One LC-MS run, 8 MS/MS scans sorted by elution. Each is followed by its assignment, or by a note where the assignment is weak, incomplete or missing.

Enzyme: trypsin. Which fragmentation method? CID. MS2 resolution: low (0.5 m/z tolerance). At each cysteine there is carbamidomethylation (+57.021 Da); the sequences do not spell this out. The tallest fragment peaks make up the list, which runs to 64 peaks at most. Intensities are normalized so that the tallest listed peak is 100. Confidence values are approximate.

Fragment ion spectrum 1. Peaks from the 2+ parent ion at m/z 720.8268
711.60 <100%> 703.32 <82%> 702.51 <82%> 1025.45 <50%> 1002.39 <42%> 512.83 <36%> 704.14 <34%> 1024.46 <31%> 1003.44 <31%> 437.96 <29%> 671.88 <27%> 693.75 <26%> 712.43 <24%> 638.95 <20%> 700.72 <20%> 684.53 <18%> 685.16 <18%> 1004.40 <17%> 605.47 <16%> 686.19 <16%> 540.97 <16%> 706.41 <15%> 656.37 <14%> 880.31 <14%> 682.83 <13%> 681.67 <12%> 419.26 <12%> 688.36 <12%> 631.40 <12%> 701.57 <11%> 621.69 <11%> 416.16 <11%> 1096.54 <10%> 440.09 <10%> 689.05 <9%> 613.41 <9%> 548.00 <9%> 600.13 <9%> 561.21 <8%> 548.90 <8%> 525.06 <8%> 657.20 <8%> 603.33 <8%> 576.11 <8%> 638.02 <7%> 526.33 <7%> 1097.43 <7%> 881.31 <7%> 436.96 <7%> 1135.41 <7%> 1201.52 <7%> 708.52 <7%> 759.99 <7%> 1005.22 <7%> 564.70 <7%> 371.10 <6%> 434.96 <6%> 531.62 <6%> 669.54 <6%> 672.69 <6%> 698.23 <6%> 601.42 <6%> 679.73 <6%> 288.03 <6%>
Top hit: QSQTDSSTDAMIR via the M+1 peak (prob. 99%)
Explained intensity: 19%; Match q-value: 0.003; Observed mass: 1439.639 Da (M+1 peak)
Labelled peaks:
- y3, 419.26
- y5, 605.47
- y12 2+, 656.37
- y6-H2O, 688.36
- y6, 706.41
- p-H2O 2+, 711.60
- y8, 880.31
- y8 iso1, 881.31
- y10, 1096.54
- y10 iso1, 1097.43
- b11-NH3, 1135.41

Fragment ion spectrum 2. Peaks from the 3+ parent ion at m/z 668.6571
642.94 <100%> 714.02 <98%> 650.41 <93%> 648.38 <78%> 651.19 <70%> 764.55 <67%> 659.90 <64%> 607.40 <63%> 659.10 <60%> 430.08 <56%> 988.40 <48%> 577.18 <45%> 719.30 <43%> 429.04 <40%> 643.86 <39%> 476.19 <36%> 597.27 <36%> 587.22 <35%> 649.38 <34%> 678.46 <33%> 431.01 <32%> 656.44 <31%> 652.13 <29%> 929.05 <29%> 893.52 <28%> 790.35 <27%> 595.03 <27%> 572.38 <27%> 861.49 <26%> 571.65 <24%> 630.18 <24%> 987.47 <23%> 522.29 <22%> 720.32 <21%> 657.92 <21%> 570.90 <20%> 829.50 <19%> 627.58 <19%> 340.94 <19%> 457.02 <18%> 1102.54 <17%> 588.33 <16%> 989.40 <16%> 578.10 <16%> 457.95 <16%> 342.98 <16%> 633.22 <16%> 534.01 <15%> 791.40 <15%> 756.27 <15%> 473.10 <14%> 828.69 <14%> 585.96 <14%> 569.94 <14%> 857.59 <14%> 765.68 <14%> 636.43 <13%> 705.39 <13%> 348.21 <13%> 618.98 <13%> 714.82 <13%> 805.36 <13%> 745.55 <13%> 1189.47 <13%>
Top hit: KEAAEGQEAEVAAAATEEAK via the M+1 peak (prob. 99%)
Explained intensity: 42%; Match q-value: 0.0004; Observed mass: 2002.949 Da (M+1 peak)
Labelled peaks:
- y4, 476.19
- b10 2+, 522.29
- b11 2+ or y12-H2O 2+, 571.65
- y5, 577.18
- y5 iso1, 578.10
- b12 2+, 607.40
- y6-H2O, 630.18
- b13 2+, 642.94
- y6, 648.38
- y6 iso1, 649.38
- b14 2+, 678.46
- b15 2+, 714.02
- y7, 719.30
- y7 iso1, 720.32
- b16 2+, 764.55
- y8, 790.35
- y8 iso1, 791.40
- y9, 861.49
- b18 2+, 893.52
- b19 2+ or y19-H2O 2+, 929.05

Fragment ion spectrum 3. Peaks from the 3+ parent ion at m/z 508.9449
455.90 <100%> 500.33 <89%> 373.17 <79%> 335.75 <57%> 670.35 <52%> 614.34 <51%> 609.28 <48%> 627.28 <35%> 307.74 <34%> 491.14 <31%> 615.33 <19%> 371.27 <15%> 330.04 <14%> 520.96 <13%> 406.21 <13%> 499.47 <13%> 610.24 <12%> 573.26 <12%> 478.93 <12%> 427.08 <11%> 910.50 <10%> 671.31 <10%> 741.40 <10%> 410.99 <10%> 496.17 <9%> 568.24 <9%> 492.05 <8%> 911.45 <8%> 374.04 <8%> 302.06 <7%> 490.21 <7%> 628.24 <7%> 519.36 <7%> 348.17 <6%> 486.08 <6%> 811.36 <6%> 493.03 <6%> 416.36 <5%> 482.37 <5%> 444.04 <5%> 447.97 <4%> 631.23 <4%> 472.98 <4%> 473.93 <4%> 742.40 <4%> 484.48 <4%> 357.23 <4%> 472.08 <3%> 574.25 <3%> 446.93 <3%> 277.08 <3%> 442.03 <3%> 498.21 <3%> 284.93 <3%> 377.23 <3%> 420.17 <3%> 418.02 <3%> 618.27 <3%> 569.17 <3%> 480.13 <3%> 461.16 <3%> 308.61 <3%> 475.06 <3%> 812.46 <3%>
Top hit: unknown
Observed mass: 1523.813 Da

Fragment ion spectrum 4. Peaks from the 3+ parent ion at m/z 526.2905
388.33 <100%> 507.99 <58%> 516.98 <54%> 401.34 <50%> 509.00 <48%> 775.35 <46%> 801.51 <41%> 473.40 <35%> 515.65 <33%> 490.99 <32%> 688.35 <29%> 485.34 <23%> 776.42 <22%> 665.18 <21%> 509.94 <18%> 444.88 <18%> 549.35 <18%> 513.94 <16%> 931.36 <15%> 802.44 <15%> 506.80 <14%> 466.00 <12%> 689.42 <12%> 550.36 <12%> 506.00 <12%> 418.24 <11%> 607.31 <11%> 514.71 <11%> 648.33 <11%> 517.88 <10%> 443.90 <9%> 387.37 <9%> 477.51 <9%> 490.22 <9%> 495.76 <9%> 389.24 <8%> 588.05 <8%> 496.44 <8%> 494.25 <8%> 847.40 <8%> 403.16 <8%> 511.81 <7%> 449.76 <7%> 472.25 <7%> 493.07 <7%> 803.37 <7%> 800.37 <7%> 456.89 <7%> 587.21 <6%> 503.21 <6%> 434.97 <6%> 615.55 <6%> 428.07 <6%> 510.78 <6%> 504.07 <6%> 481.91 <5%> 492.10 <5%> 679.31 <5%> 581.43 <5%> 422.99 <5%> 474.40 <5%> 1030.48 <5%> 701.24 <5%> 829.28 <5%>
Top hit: KDPLAYLPAGFVER via the M+1 peak (prob. 99%)
Explained intensity: 38%; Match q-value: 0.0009; Observed mass: 1575.850 Da (M+1 peak)
Labelled peaks:
- y7 2+, 388.33
- b7 2+, 401.34
- y3, 403.16
- y8 2+, 444.88
- b8 2+, 449.76
- b9 2+, 485.34
- b10 2+, 513.94
- y5, 607.31
- b6, 688.35
- b6 iso1, 689.42
- y7, 775.35
- y7 iso1, 776.42
- b7, 801.51
- b7 iso1, 802.44

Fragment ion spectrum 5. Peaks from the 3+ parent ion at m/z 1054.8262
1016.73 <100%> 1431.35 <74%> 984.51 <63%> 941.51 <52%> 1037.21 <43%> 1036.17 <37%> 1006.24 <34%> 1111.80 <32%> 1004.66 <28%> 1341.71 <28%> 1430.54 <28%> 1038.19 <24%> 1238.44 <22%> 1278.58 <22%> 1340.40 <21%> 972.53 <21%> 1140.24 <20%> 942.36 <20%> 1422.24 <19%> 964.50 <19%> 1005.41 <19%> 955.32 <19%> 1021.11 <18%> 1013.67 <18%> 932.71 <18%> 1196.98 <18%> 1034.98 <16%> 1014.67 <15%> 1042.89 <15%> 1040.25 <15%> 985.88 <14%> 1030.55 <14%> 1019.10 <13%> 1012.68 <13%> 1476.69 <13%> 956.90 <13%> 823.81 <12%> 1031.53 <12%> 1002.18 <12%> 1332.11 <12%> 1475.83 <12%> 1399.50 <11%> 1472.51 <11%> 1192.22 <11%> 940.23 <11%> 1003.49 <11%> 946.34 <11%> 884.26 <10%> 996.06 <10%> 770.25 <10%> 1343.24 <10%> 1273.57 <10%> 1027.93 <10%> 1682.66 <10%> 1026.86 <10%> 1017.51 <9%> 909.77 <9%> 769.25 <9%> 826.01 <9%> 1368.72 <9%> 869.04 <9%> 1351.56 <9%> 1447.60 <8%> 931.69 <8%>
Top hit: NPGPLQFEGPGADAKPISLCVEDQDYMGR via the M+1 peak (prob. 99%)
Explained intensity: 35%; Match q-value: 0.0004; Observed mass: 3161.457 Da (M+1 peak)
Labelled peaks:
- y6, 769.25
- y7, 884.26
- y16 2+, 941.51
- y27 3+, 984.51
- y28 3+ or b20-H2O 2+, 1016.73
- b10, 1037.21
- b10 iso1, 1038.19
- y20 2+, 1111.80
- y21 2+, 1140.24
- b23 2+, 1196.98
- y23 2+, 1278.58
- b14, 1351.56
- y12, 1472.51
- y27 2+, 1475.83
- y14, 1682.66

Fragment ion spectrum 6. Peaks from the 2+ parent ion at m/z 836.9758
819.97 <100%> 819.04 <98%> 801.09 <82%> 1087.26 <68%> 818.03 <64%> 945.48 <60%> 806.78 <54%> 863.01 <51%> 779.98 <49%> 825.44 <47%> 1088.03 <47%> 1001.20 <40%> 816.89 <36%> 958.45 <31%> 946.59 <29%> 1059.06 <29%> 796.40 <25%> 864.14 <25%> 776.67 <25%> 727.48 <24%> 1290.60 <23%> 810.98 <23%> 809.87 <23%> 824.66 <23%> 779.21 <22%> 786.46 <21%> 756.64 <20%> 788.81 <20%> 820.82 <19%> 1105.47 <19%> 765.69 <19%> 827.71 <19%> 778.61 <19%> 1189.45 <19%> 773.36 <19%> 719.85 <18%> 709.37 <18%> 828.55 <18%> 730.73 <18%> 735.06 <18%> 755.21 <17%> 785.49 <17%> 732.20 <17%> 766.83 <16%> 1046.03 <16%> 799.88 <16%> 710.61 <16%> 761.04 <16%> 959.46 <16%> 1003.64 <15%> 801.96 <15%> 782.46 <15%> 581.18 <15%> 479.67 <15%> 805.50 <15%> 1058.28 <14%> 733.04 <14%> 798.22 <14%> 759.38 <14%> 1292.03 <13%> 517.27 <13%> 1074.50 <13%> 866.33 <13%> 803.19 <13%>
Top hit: IGLVSQEPALFAASIR via the M+1 peak (prob. 40%)
Observed mass: 1671.937 Da (M+1 peak)
Labelled peaks:
- y5, 517.27
- b7-H2O, 709.37
- b7, 727.48
- y15 2+, 779.98
- b8, 824.66
- p-H2O 2+, 827.71
- y9, 945.48
- y9 iso1, 946.59
- y10, 1074.50

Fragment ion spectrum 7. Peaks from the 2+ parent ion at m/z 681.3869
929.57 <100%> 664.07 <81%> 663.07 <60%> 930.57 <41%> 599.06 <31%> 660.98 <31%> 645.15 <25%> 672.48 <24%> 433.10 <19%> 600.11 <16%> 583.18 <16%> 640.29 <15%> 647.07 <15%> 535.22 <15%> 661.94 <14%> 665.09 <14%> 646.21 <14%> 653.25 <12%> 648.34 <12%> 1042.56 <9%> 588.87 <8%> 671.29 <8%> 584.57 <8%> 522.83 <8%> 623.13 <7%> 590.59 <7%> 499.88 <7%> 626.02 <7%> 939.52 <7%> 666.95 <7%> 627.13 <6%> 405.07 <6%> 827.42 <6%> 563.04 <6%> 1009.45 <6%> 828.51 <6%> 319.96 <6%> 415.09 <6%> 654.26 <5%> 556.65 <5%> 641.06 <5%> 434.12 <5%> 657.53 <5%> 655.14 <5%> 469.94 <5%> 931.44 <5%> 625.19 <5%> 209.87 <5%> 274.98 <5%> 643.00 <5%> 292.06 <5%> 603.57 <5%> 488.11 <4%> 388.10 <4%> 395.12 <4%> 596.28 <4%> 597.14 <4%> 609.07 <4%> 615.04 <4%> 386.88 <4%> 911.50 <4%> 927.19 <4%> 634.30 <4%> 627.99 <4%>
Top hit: N(+0.98)GFLPALLSLSTK (prob. 50%)
Observed mass: 1360.759 Da
Labelled peaks:
- a3, 292.06
- b3, 319.96
- a4, 405.07
- b4-H2O, 415.09
- b4, 433.10
- b4 iso1, 434.12
- y5, 535.22
- b6-H2O, 583.18
- y6, 648.34
- p-H2O 2+, 672.48
- b8, 827.42
- y9-H2O, 911.50
- y9, 929.57
- y9 iso1, 930.57
- b10-H2O, 1009.45
- y10, 1042.56

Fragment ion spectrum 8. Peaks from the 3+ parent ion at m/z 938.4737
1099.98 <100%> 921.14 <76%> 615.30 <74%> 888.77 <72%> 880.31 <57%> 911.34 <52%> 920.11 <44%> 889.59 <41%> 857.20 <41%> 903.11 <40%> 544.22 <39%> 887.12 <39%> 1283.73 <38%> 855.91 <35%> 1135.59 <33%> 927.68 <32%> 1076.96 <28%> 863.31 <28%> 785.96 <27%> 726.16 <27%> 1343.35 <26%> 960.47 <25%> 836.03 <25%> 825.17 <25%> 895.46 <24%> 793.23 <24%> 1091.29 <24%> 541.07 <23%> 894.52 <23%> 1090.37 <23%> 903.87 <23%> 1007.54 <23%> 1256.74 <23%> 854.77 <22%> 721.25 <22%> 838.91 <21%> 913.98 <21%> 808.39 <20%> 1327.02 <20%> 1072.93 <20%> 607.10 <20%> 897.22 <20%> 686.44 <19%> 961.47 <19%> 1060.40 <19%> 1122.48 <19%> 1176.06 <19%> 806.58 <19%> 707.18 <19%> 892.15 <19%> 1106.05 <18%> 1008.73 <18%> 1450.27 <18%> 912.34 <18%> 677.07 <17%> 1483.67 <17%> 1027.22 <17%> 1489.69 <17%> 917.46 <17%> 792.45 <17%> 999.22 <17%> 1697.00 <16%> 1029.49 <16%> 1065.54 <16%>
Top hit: IADYFDVIAGTSTGALVTSMLAAPGENK via the M+1 peak (prob. 80%)
Observed mass: 2812.399 Da (M+1 peak)
Labelled peaks:
- y5, 544.22
- y6, 615.30
- y7, 686.44
- b17-H2O 2+, 838.91
- y19 2+, 903.11
- b20 2+, 1007.54
- b10, 1065.54
- b22 2+, 1099.98
- y24 2+, 1176.06